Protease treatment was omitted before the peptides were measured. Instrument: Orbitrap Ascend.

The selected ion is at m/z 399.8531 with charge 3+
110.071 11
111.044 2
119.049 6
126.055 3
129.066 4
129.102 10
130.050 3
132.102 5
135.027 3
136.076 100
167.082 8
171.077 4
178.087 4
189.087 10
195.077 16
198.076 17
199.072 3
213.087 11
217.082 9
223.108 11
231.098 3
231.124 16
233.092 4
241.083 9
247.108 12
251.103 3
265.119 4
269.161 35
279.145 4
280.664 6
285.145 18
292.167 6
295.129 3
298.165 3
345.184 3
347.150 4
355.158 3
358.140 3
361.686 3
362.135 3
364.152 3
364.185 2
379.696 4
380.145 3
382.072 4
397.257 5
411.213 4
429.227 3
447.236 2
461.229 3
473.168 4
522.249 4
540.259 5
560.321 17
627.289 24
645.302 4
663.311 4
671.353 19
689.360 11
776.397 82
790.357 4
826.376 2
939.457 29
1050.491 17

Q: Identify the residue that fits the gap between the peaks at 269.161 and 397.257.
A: Observed 128.096, residue mass 128.095, matched to lysine (K).

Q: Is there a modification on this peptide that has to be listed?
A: No reportable modification.

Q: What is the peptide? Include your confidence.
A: EEYSEYKHI
Estimated confidence: 99%
Could also be: none found

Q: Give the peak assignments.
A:
132.102  y1
269.161  y2
397.257  y3
560.321  y4
280.664  y4 2+
689.360  y5
345.184  y5 2+
776.397  y6
939.457  y7
671.353  y5-H2O
379.696  y6-H2O 2+
461.229  y7-H2O 2+
1050.491  y8-H2O
241.083  b2-H2O
231.098  a2
189.087  internal SE-CO
199.072  internal SE-H2O
217.082  internal SE
223.108  internal YS-CO
233.092  internal YS-H2O
251.103  internal YS
292.167  internal YK
362.135  internal EYS-H2O
380.145  internal EYS
429.227  internal YKH
110.071  immonium H
136.076  immonium Y

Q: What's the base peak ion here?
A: m/z 136.076 is due to immonium Y, that is, the immonium ion of tyrosine.

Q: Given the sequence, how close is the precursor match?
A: With a calculated m/z of 399.8523, the error comes to +2.1 ppm.